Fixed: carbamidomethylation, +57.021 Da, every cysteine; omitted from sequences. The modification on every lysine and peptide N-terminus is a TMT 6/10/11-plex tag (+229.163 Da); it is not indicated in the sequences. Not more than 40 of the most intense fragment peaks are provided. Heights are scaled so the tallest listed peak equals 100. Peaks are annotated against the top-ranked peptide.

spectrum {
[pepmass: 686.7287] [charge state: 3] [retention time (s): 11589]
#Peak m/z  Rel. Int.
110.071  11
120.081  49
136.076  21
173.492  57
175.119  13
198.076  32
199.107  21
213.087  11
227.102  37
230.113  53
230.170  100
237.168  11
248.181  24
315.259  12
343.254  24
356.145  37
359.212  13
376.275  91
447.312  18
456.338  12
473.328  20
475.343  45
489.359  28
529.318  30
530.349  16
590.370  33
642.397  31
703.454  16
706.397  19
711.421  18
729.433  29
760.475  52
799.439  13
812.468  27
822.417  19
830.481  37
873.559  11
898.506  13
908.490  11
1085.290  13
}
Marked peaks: 475.343 = y2, 590.370 = y3, 703.454 = y4, 760.475 = y5, 873.559 = y6, 359.212 = b1, 529.318 = b3, 642.397 = b4, 729.433 = b5, 830.481 = b6, 711.421 = b5-H2O, 812.468 = b6-H2O, 356.145 = int. PEE, 230.170 = intact tag
Peptide candidates: {"ELGISTPEELGLDKV": 0.99}
Molecular formula: C86[13C]8H158N18[15N]2O30 | Theoretical neutral mass: 2057.1662 Da | Cleavages seen: 10 of 14 | Protein match: Cytochrome c oxidase subunit 5A, mitochondrial (COX5A, A0A4X1TPC0) | Residues: 138-152 | Measured neutral mass: 2057.164 Da | Stretches of unproven order: L2-G3, P7-E9, K14-V15

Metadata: The material is from Sus scrofa domesticus. Experimental condition: strain: Large White; material: myocardial tissue. Proteins were digested with trypsin. The fragmentation method was HCD, and the measurements were made on Orbitrap Fusion.